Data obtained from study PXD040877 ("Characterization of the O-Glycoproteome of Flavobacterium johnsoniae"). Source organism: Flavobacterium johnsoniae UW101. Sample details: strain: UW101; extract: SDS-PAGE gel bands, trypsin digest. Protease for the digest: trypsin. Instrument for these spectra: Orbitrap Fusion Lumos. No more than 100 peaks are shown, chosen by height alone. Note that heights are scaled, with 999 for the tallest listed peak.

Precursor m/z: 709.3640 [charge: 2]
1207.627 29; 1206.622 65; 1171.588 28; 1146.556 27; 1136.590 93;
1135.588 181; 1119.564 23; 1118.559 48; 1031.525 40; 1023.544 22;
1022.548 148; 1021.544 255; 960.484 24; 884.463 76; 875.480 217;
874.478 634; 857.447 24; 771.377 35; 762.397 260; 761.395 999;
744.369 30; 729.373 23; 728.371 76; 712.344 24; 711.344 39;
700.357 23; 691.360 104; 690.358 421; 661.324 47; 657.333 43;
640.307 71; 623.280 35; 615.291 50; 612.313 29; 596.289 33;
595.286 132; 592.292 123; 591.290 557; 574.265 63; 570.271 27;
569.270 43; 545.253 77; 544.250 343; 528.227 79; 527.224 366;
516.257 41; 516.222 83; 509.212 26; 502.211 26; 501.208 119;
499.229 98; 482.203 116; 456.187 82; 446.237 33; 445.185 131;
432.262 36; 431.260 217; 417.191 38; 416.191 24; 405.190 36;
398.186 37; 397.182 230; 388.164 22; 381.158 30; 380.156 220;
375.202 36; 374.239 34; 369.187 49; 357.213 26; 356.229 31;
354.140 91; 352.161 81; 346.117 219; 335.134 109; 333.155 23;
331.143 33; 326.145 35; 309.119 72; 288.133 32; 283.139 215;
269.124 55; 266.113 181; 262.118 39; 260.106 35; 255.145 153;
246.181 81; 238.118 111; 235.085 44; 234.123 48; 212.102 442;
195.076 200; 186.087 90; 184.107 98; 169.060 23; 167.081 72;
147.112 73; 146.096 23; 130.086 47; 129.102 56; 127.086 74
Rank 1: [Delta:H(2)C(2)]-QGANFLAVC[Carbamidomethyl]GQVK [90%]
Backbone bonds with an ion: 11 of 12
From protein: Elongation factor G (fusA, A5FMY3)
Residues: 151-163
Protein's organism: Flavobacterium johnsoniae
Measured neutral mass: 1416.713 Da
Peak annotations: a1 at 127.086, y1-18 at 129.102, y1-17 at 130.086, y1 at 147.112, a2 at 184.107, internal-AN at 186.087, b2-17 at 195.076, b2 at 212.102, internal-NF-28 at 234.123, y2 at 246.181, a3 at 255.145, internal-VC[Carbamidomethyl] at 260.106, internal-NF at 262.118, b3-17 at 266.113, b3 at 283.139, internal-AVC[Carbamidomethyl] at 331.143, internal-ANF at 333.155, internal-C[Carbamidomethyl]GQ at 346.117, y3-18 at 356.229, y3-17 at 357.213, a4 at 369.187, y3 at 374.239, internal-NFL at 375.202, b4-17 at 380.156, b4-17+i at 381.158, internal-AVC[Carbamidomethyl]G at 388.164, b4 at 397.182, b4+i at 398.186, y4 at 431.260, y4+i at 432.262, internal-VC[Carbamidomethyl]GQ at 445.185, internal-ANFL at 446.237, a5 at 516.257, b5-17 at 527.224, b5-17+i at 528.227, b5 at 544.250, b5+i at 545.253, y5-17 at 574.265, y5 at 591.290, y5+i at 592.292, b6-17 at 640.307, b6 at 657.333, y6 at 690.358, y6+i at 691.360, parent-18^2 at 700.357, b7-17 at 711.344, b7-17+i at 712.344, b7 at 728.371, b7+i at 729.373, y7-17 at 744.369, y7 at 761.395, y7+i at 762.397, y8-17 at 857.447, y8 at 874.478, y8+i at 875.480, y9 at 1021.544, y9+i at 1022.548, y9+2i at 1023.544, y10-17 at 1118.559, y10-17+i at 1119.564, y10 at 1135.588, y10+i at 1136.590, y11 at 1206.622, y11+i at 1207.627